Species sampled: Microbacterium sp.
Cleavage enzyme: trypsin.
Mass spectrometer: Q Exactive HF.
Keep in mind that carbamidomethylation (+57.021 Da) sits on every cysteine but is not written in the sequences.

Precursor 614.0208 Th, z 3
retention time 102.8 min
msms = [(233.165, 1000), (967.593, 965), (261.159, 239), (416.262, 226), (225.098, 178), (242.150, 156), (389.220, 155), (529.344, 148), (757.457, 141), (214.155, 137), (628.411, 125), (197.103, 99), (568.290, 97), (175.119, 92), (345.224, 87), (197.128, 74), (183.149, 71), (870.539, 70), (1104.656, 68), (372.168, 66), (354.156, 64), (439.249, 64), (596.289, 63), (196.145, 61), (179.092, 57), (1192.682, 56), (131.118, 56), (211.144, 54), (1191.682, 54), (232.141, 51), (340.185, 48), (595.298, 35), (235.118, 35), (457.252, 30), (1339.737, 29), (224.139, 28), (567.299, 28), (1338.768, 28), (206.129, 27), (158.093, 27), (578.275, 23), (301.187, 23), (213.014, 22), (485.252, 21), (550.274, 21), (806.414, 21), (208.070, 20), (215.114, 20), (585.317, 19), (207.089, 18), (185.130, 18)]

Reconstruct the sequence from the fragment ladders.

Since the precursor at m/z 614.0208 has charge 3+, its neutral mass is 1839.041 Da.

y ions read from the C-terminal end; the starting point is water plus a proton (19.018):
y1 175.119: +156.101 = R
y2 232.141: +57.022 = G
y3 345.224: +113.083 = L/I
y4 416.262: +71.038 = A
y5 529.344: +113.082 = L/I
y6 628.411: +99.067 = V
y7 757.457: +129.046 = E
y8 870.539: +113.082 = L/I
y9 967.593: +97.054 = P
y10 1104.656: +137.063 = H
y11 1191.682: +87.026 = S
y12 1338.768: +147.086 = F
Last y -> MH+ (whole peptide): 501.28 = residues not identified by this step

Reading from the N-terminal end, the b series starts at a proton (1.007):
b2 261.159: +260.152 = a gap that fits F + L/I (order open)
b3 389.220: +128.061 = Q

b 389.220 plus y 1338.768 differs from the neutral mass plus two protons by 113.07 = L/I

Combined: {260.152}QLFSHPLEVLALGR. These steps give only the mass of each gap. L = Leu or Ile.

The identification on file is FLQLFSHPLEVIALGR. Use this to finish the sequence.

260.152 Da is FL, whose residues add up to 260.152.
The whole peptide comes to 1839.041 Da, against 1839.041 measured.

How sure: very strong
Peak labels: y1-NH3 (158.093) | y1 (175.119) | internal PL-CO (183.149) | internal SH-CO (197.103) | internal SH-H2O (207.089) | internal PL (211.144) | internal LQ-CO (214.155) | y2-NH3 (215.114) | internal SH (225.098) | y2 (232.141) | a2 (233.165) | internal HP (235.118) | internal LQ (242.150) | b2 (261.159) | internal PLE (340.185) | y3 (345.224) | internal FSH-H2O (354.156) | internal FSH (372.168) | b3 (389.220) | y4 (416.262) | internal LFSH (485.252) | y5 (529.344) | y6 (628.411) | y7 (757.457) | y8 (870.539) | y9 (967.593) | y10 (1104.656) | y11 (1191.682) | y11 iso1 (1192.682) | y12 (1338.768)